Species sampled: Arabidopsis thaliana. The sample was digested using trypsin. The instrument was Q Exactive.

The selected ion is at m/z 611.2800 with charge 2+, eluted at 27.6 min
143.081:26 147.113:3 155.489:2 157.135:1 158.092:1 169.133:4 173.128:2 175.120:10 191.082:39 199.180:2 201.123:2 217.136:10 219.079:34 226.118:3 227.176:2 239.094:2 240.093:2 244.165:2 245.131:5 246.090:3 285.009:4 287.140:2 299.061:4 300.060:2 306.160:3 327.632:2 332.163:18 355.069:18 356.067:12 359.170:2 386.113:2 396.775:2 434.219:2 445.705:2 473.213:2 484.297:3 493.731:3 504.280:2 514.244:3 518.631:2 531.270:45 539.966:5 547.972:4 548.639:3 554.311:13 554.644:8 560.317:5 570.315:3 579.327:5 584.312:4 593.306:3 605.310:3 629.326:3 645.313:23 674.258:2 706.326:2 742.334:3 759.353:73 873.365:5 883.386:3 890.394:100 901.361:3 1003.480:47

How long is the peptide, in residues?
Number of residues: 10.

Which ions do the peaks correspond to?
175.120 y(1) | 306.160 y(2) | 434.219 y(3) | 531.270 y(4) | 645.313 y(5) | 759.353 y(6) | 890.394 y(7) | 445.705 y(7)(2+) | 1003.480 y(8) | 219.079 b(2) | 332.163 b(3) | 158.092 y(1)-NH3 | 514.244 y(4)-NH3 | 742.334 y(6)-NH3 | 873.365 y(7)-NH3 | 493.731 y(8)-NH3(2+) | 674.258 b(6)-NH3 | 191.082 a(2) | 217.136 int. MI-CO | 226.118 int. PQ | 245.131 int. MI | 246.090 int. MN

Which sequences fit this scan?
SMIMNNPQMR
Match confidence: confident
Next best: none

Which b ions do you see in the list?
b2 and b3.

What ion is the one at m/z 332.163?
m/z 332.163, ion b(3), the first 3 residues (SMI), charge 1+.

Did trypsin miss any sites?
Count: 0.

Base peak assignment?
That peak, m/z 890.394, is y(7): the last 7 residues (MNNPQMR), charge 1+.